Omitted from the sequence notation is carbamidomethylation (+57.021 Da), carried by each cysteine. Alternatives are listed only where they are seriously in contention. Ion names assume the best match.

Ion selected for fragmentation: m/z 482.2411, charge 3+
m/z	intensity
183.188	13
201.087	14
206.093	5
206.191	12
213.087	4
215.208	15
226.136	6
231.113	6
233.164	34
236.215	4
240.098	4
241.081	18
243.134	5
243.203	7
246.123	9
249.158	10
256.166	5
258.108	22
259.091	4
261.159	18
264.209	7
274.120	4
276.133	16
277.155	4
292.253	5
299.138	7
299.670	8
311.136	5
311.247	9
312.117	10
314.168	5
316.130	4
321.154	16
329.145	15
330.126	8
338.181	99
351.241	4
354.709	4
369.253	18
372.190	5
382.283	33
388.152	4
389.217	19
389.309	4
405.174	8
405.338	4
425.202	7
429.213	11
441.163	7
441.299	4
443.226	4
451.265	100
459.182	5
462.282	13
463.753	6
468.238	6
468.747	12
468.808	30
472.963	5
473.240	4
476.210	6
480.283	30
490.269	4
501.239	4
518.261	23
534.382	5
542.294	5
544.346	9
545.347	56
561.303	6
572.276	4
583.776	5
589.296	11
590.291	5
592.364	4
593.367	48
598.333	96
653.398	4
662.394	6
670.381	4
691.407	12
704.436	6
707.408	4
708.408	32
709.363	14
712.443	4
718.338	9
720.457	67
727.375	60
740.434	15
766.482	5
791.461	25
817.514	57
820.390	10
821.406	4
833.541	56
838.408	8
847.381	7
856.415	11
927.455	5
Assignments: 338.181 (y2+) | 451.265 (y3+) | 226.136 (y3++) | 598.333 (y4+) | 299.670 (y4++) | 727.375 (y5+) | 856.415 (y6+) | 927.455 (y7+) | 261.159 (b2+) | 389.217 (b3+) | 518.261 (b4+) | 589.296 (b5+) | 718.338 (b6+) | 847.381 (b7+) | 321.154 (y2-NH3+) | 709.363 (y5-H2O+) | 838.408 (y6-H2O+) | 583.776 (y9-H2O++) | 372.190 (b3-NH3+) | 572.276 (b5-NH3+) | 233.164 (a2+) | 561.303 (a5+) | 311.136 (int QEA-H2O) | 312.117 (int EAE-H2O) | 329.145 (int QEA) | 330.126 (int EAE) | 405.174 (int FQE) | 476.210 (int FQEA)
What it could be:
#1 LFQEAEEFLYR (99%)
PTMs: none | Elemental formula: C68H97N15O20 | Monoisotopic mass: 1443.7034 Da | Intensity explained: 41% | Bonds covered: 8 of 10 | Stretches of unproven order: L1-F2, Y10-R11

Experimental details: Species sampled: Homo sapiens. Recorded for this sample: strain: BT-474; material: cultured breast cancer cells; extract: full proteome, hydrophilic strong anion exchange fractionation; fraction: 21. Frag. method: HCD.